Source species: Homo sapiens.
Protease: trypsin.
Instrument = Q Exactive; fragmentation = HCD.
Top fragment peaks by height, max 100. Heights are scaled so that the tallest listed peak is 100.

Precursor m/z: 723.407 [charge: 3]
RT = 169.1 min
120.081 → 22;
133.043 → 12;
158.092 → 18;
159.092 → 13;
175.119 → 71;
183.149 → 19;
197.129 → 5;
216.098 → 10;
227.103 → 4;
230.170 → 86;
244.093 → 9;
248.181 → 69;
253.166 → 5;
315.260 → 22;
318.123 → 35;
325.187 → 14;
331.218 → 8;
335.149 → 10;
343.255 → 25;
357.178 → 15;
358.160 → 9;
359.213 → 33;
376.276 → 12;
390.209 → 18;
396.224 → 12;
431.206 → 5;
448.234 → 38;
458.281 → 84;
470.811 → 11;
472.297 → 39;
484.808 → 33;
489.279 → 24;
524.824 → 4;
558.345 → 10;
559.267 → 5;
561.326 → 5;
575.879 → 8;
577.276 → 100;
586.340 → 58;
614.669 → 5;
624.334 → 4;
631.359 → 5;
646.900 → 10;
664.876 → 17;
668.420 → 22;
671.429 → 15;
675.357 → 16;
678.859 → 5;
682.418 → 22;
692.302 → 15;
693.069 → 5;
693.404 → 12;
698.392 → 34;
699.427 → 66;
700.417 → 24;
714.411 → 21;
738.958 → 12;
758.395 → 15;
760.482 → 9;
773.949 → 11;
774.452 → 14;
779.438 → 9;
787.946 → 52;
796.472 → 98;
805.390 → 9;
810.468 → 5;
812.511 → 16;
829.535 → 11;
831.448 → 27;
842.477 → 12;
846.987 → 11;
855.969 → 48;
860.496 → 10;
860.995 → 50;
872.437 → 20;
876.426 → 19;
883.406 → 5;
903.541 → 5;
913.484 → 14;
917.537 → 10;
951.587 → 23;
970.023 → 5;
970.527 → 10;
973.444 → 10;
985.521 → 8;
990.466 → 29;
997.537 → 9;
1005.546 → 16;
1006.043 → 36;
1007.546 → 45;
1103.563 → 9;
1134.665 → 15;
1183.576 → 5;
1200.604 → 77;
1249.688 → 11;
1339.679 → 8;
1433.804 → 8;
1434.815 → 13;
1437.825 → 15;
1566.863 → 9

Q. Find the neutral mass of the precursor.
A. 2167.199 Da. Working: subtract the proton mass 1.00728 from the m/z, then multiply by 3.

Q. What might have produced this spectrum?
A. [+229.1629]-IDQLIRPINALDELC[+57.0215]R - 0.99

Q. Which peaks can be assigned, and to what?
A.
133.043  C(cam) immonium
158.092  y1-NH3
175.119  y1
216.098  int. DQ-CO
230.170  tag ion
244.093  int. DQ
315.260  a1
318.123  y2-NH3
325.187  int. PIN
335.149  y2
343.255  b1
357.178  int. DQL
358.160  int. LDE
396.224  int. PINA
431.206  y3-NH3
448.234  y3
458.281  b2
484.808  b6 2+
524.824  b7-NH3 2+
558.345  a3
559.267  y4-H2O
577.276  y4
586.340  b3
624.334  int. PINALD
646.900  b9 2+
671.429  a4
678.859  y11 2+
682.418  b10 2+
692.302  y5
699.427  b4
738.958  b11 2+
796.472  b12 2+
805.390  y6
812.511  b5
855.969  y14 2+
860.995  b13 2+
876.426  y7
913.484  y15 2+
917.537  b14 2+
951.587  b6-NH3
973.444  y8-NH3
990.466  y8
1183.576  y10-NH3
1200.604  y10
1339.679  y11-NH3

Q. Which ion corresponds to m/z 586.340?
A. Assignment for m/z 586.340: b3, i.e. the first 3 residues (IDQ), charge 1+.

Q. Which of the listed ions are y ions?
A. y1, y2, y3, y4, y5, y6, y7, y8, y10, y11, y14 and y15.

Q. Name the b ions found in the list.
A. b1, b2, b3, b4, b5, b6, b9, b10, b11, b12, b13 and b14.

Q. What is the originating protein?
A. Phosphatidylinositol 3,4,5-trisphosphate-dependent Rac exchanger 1 protein (PREX1, Q8TCU6), residues 1529 to 1544.